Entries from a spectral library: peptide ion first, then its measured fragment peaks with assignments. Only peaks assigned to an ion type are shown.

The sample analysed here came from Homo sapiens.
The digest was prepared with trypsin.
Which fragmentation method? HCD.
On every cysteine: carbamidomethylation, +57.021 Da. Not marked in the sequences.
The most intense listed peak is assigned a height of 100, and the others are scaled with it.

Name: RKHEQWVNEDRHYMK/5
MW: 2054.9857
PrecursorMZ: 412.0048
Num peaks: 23
110.071 21 immonium H
129.102 42 y1-H2O
130.086 22 y1-NH3
136.076 50 immonium Y
147.113 37 y1
159.091 37 immonium W
202.629 16 b3-H2O++
245.464 15 y5+++
278.153 27 y2
283.806 24 y6+++
289.152 18 b6+++
331.673 15 b5-NH3++
408.599 63 p-NH3^5
408.799 71 p-NH3^5 13C
408.999 70 p-NH3^5 13C2
409.199 38 p-NH3^5 13C3
424.711 35 b6-NH3++
433.224 100 b6++
480.722 20 y7-H2O++
482.760 24 b7++
489.726 29 y7++
538.236 31 y8-NH3++
546.748 95 y8++
How sure: 99%